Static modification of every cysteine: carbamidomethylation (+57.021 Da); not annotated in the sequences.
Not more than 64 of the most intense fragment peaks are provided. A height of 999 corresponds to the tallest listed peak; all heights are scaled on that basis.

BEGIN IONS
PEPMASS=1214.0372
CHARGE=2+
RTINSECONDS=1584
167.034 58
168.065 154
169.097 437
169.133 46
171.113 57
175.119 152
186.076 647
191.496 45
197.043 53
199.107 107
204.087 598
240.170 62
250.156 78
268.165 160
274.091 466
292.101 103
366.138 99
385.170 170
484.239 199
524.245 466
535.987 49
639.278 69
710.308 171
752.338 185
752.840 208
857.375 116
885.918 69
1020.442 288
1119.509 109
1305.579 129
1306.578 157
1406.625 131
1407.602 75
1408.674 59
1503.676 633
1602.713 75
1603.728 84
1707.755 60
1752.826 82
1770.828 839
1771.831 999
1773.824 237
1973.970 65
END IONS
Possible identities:
1. APVPTGEVYFADSFDR and O-linked sugar of composition HexNAc1Hex1NeuAc1 (+656.228 Da), position not fixed by the fragments (90%)
Peak assignments:
168.065 HexNAc-2H2O oxonium
169.097 b2
171.113 PT-CO internal
175.119 y1
186.076 HexNAc-H2O oxonium
199.107 PT internal
204.087 HexNAc oxonium
240.170 a3
250.156 b3-H2O
268.165 b3
274.091 NeuAc-H2O oxonium
292.101 NeuAc oxonium
366.138 HexHexNAc oxonium
385.170 PTGE internal
484.239 PTGEV internal
524.245 y4
639.278 y5
710.308 y6
752.338 y13 2+
752.840 y13 2+ isotope
857.375 y7
885.918 Y0 2+
1020.442 y8
1119.509 y9
1305.579 y11
1306.578 y11 isotope
1406.625 y12
1503.676 y13
1770.828 Y0
1771.831 Y0 isotope

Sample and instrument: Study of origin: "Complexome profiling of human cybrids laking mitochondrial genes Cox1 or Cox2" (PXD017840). Sample from Homo sapiens. Sample details: run type: fraction series; strain: 143B osteosarcoma-derived cybrid; genotype: lacking mitochondrial MT-CO1 (Cox1); extract: blue-native gel slice, in-gel tryptic digest; fraction: 30. Proteolysis was carried out with trypsin. Acquired on Q Exactive with HCD.